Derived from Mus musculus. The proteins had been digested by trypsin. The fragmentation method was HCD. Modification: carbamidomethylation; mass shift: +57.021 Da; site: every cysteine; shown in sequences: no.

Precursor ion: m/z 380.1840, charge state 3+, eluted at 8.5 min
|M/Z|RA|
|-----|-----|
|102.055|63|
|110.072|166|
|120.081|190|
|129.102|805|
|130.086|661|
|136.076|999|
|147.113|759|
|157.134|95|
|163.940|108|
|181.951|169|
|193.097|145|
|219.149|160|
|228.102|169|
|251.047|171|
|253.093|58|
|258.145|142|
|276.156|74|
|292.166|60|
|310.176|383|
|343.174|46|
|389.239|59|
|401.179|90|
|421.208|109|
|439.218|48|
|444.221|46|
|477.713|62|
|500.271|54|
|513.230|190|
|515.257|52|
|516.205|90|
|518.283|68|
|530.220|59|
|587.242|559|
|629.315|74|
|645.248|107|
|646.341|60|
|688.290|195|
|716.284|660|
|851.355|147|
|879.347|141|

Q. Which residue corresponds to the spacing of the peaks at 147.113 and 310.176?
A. The match is tyrosine (Y): gap 163.063, residue mass 163.063.

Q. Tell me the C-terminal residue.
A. Lysine, written K.

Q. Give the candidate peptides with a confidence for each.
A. IADREDEYK
Confidence: confident

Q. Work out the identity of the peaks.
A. 102.055: imm(E); 129.102: y1-H2O; 130.086: y1-NH3; 136.076: imm(Y); 147.113: y1; 157.134: a2; 292.166: y2-H2O; 310.176: y2; 343.174: ADR internal; 401.179: DRE internal; 421.208: y3-H2O; 439.218: y3; 477.713: y7^2+; 513.230: y8^2+; 516.205: DRED internal; 530.220: REDE internal

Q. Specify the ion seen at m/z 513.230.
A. Assignment for m/z 513.230: y8^2+, i.e. the last 8 residues (ADREDEYK), charge 2+.

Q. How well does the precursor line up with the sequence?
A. 0.0 ppm, based on a calculated m/z of 380.1840.

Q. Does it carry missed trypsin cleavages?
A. 1, namely after R4.